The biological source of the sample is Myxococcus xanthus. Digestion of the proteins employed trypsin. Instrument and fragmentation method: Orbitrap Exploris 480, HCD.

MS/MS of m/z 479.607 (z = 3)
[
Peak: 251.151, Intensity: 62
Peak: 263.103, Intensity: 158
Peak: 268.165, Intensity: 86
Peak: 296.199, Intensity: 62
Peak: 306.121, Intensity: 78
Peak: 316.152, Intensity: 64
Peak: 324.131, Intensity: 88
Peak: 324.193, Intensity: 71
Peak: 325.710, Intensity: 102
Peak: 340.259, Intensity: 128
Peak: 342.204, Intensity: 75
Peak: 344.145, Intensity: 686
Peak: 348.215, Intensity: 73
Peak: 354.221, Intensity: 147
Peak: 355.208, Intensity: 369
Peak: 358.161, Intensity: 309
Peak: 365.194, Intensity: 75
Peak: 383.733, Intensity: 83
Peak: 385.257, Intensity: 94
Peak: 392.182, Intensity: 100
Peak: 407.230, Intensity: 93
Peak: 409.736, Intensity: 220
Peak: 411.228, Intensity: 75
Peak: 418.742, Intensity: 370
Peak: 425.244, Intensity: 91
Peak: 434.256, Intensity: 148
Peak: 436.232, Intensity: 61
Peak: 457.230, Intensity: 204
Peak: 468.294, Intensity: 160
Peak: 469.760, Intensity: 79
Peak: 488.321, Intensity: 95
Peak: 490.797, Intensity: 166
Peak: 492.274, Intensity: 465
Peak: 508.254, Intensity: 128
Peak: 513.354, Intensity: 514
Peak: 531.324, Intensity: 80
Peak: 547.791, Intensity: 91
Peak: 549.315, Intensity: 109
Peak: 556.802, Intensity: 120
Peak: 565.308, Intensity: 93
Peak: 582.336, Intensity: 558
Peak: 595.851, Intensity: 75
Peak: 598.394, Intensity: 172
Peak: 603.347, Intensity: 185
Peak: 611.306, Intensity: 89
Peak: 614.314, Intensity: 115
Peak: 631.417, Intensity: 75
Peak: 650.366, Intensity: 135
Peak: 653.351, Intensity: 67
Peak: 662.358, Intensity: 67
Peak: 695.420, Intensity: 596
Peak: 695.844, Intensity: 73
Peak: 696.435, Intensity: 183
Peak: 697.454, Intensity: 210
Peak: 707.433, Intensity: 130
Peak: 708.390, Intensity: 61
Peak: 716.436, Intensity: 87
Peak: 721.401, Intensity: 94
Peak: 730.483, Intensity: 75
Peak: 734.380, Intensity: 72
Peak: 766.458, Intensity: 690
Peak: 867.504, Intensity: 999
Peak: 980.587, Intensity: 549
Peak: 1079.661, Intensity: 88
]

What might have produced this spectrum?
IDEVLTALNLHAK
Est. probability: 0.99
Alternatives: none in contention

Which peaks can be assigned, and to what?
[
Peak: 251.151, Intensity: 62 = LH internal
Peak: 263.103, Intensity: 158 = ?
Peak: 268.165, Intensity: 86 = ?
Peak: 296.199, Intensity: 62 = ?
Peak: 306.121, Intensity: 78 = ?
Peak: 316.152, Intensity: 64 = ?
Peak: 324.131, Intensity: 88 = ?
Peak: 324.193, Intensity: 71 = EVL-H2O internal
Peak: 325.710, Intensity: 102 = ?
Peak: 340.259, Intensity: 128 = ?
Peak: 342.204, Intensity: 75 = EVL internal
Peak: 344.145, Intensity: 686 = DEV internal
Peak: 348.215, Intensity: 73 = y6++
Peak: 354.221, Intensity: 147 = ?
Peak: 355.208, Intensity: 369 = y3
Peak: 358.161, Intensity: 309 = b3
Peak: 365.194, Intensity: 75 = NLH internal
Peak: 383.733, Intensity: 83 = y7++
Peak: 385.257, Intensity: 94 = ?
Peak: 392.182, Intensity: 100 = ?
Peak: 407.230, Intensity: 93 = ?
Peak: 409.736, Intensity: 220 = ?
Peak: 411.228, Intensity: 75 = ?
Peak: 418.742, Intensity: 370 = ?
Peak: 425.244, Intensity: 91 = ?
Peak: 434.256, Intensity: 148 = y8++
Peak: 436.232, Intensity: 61 = NLHA internal
Peak: 457.230, Intensity: 204 = b4
Peak: 468.294, Intensity: 160 = y4
Peak: 469.760, Intensity: 79 = ?
Peak: 488.321, Intensity: 95 = ?
Peak: 490.797, Intensity: 166 = y9++
Peak: 492.274, Intensity: 465 = ?
Peak: 508.254, Intensity: 128 = ?
Peak: 513.354, Intensity: 514 = ?
Peak: 531.324, Intensity: 80 = y10-H2O++
Peak: 547.791, Intensity: 91 = ?
Peak: 549.315, Intensity: 109 = ?
Peak: 556.802, Intensity: 120 = ?
Peak: 565.308, Intensity: 93 = y5-NH3
Peak: 582.336, Intensity: 558 = y5
Peak: 595.851, Intensity: 75 = y11-H2O++
Peak: 598.394, Intensity: 172 = ?
Peak: 603.347, Intensity: 185 = ?
Peak: 611.306, Intensity: 89 = ?
Peak: 614.314, Intensity: 115 = ?
Peak: 631.417, Intensity: 75 = ?
Peak: 650.366, Intensity: 135 = ?
Peak: 653.351, Intensity: 67 = b6-H2O
Peak: 662.358, Intensity: 67 = ?
Peak: 695.420, Intensity: 596 = y6
Peak: 695.844, Intensity: 73 = ?
Peak: 696.435, Intensity: 183 = ?
Peak: 697.454, Intensity: 210 = ?
Peak: 707.433, Intensity: 130 = ?
Peak: 708.390, Intensity: 61 = ?
Peak: 716.436, Intensity: 87 = ?
Peak: 721.401, Intensity: 94 = ?
Peak: 730.483, Intensity: 75 = ?
Peak: 734.380, Intensity: 72 = ?
Peak: 766.458, Intensity: 690 = y7
Peak: 867.504, Intensity: 999 = y8
Peak: 980.587, Intensity: 549 = y9
Peak: 1079.661, Intensity: 88 = y10
]

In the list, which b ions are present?
b3 and b4.